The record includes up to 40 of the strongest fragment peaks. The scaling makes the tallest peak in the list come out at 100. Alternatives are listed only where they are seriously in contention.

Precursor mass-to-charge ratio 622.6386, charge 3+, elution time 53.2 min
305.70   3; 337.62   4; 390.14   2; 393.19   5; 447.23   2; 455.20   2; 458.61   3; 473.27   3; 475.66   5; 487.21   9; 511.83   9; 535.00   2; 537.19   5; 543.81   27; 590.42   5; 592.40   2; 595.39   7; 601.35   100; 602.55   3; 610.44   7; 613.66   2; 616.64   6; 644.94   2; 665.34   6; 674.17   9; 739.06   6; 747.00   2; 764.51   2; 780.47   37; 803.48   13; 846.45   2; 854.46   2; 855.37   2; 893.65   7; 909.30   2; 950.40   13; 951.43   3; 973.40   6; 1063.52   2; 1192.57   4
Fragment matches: 390.14 y3+, 537.19 y4+, 674.17 y5+, 337.62 y5++, 803.48 y6+, 458.61 y7++, 973.40 y8+, 487.21 y8++, 543.81 y9++, 601.35 y10++, 393.19 b1+, 780.47 b5+, 950.40 b7+, 475.66 b7++, 1063.52 b8+, 1192.57 b9+, 739.06 b11++, 616.64 prec-H2O+++, 951.43 b7+ isotope
Sequences that fit:
1) [TMT6plex]-YANSDIGIEHM[Oxidation]NTR (prob. 99%)
Modified residues: a TMT 6/10/11-plex tag on the N-terminus and oxidation on M11
Molecular formula: C75[13C]4H125N22[15N]O27S
Monoisotopic mass: 1864.8941 Da
Error: -0.0 ppm
Intensity explained: 77%
Backbone bonds with an ion: 9 of 13

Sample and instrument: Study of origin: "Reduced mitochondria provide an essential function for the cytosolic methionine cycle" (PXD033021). Species sampled: Paratrimastix pyriformis. Experimental condition: material: cells; tmt channels: differential centrifugation subcellular fractions (LOPIT). Digestion enzyme: trypsin. The fragmentation method was CID, and the measurements were made on Orbitrap Fusion. Expect fragment mass errors of up to 0.5 m/z.